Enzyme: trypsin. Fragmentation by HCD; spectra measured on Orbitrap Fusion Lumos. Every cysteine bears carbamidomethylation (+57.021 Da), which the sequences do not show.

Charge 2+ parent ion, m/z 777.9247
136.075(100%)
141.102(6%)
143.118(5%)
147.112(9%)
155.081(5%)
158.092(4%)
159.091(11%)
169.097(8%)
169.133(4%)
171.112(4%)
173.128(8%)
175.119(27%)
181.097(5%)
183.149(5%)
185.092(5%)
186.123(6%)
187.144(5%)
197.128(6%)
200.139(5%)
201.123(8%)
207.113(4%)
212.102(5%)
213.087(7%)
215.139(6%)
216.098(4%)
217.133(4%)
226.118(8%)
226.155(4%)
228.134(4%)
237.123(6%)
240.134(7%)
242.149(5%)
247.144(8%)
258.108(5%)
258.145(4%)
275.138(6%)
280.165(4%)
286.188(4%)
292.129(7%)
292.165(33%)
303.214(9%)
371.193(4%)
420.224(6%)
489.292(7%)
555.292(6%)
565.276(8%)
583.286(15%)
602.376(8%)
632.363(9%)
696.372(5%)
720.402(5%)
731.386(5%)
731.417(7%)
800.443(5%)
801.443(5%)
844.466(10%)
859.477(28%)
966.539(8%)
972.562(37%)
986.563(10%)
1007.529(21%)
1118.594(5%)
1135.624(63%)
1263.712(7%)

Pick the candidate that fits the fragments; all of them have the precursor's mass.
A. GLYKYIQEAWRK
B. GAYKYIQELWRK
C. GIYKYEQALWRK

GAYKYIQELWRK, labeled B. b and y ions matched: 4 for A, 14 for B and 5 for C.

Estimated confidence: near certain
What each peak is: 136.08 is immonium Y, 147.11 is y1, 159.09 is immonium W, 242.15 is int. IQ, 258.11 is int. QE, 286.19 is y2-NH3, 292.13 is b3, 292.17 is int. YK, 303.21 is y2, 371.19 is int. IQE, 420.22 is b4, 489.29 is y3, 555.29 is a5, 565.28 is b5-H2O, 583.29 is b5, 602.38 is y4, 632.36 is y9^2, 696.37 is b6, 731.42 is y5, 859.48 is y6, 972.56 is y7, 1118.59 is y8-NH3, 1135.62 is y8, 1263.71 is y9